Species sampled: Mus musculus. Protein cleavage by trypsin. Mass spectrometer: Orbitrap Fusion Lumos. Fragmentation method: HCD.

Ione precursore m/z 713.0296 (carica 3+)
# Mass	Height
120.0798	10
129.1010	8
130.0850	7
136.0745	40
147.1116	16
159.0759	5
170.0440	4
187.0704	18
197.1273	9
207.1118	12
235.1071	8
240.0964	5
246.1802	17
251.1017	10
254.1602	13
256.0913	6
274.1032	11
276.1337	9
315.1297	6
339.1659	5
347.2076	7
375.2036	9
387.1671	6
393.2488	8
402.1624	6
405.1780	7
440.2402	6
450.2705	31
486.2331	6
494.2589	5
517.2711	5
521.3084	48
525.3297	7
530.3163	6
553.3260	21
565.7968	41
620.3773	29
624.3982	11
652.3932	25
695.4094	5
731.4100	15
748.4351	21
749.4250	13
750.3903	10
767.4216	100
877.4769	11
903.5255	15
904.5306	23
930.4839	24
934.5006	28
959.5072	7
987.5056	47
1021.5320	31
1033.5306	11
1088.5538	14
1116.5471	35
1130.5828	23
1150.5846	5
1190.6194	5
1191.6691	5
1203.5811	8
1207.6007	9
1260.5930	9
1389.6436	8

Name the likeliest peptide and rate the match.
#1 RPWLVDYGESGEQVAGFVK (almost certain, 99%)

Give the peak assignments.
120.0798 immonium F | 129.1010 y1-H2O | 130.0850 y1-NH3 | 136.0745 immonium Y | 147.1116 y1 | 159.0759 int. GE-CO | 187.0704 int. GE | 197.1273 y3++ | 246.1802 y2 | 254.1602 b2 | 256.0913 int. GES-H2O | 274.1032 int. GES | 276.1337 int. AGF | 315.1297 int. GEQ | 375.2036 int. VAGF | 393.2488 y3 | 402.1624 int. SGEQ | 440.2402 b3 | 450.2705 y4 | 494.2589 b8++ | 521.3084 y5 | 525.3297 a4 | 553.3260 b4 | 620.3773 y6 | 624.3982 a5 | 652.3932 b5 | 731.4100 y7-NH3 | 748.4351 y7 | 750.3903 b6-NH3 | 767.4216 b6 | 877.4769 y8 | 930.4839 b7 | 934.5006 y9 | 959.5072 a8 | 987.5056 b8 | 1021.5320 y10 | 1088.5538 a9 | 1116.5471 b9 | 1150.5846 y11 | 1203.5811 b10 | 1207.6007 y12 | 1260.5930 b11 | 1389.6436 b12